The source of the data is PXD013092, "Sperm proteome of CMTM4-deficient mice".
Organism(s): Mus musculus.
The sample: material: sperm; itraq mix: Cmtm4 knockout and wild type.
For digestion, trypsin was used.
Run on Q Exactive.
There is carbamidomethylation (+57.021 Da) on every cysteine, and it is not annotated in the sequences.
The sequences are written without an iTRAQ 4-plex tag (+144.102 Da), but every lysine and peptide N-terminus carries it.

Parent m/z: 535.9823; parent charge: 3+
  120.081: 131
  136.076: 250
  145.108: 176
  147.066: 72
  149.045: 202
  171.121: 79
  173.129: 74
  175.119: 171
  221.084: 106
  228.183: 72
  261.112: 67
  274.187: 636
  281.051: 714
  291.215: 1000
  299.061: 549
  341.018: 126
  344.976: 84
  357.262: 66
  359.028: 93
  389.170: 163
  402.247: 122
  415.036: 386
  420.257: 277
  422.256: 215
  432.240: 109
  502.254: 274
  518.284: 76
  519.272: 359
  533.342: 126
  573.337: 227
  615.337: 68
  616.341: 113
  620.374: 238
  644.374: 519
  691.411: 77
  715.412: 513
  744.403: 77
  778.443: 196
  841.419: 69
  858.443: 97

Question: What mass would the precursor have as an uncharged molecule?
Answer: 1604.925 Da, obtained as 3 × (m/z − 1.00728).

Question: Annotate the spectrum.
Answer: 291.215 = y1+ +K, 420.257 = y2+ +E, 533.342 = y3+ +L, 620.374 = y4+ +S, 691.411 = y5+ +A, 778.443 = y6+ +S, 357.262 = b2+ +VL, 573.337 = b4+ +SE, 644.374 = b5+ +A, 715.412 = b6+ +A, 274.187 = y1-NH3+, 402.247 = y2-H2O+, 616.341 = y11-H2O++, 145.108 = whole tag

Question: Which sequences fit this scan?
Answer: VLSEAAISASLEK
Conf.: near certain

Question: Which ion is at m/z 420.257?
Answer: m/z 420.257 is labelled y2+, which refers to the last 2 residues (EK), charge 1+.

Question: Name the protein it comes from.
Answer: Fatty acid CoA ligase Acsl3 (Acsl3, Q9CZW4), residues 661 to 673.

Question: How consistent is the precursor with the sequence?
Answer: The error is +1.4 ppm relative to the theoretical m/z of 535.9816.

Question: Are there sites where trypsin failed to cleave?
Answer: There are none.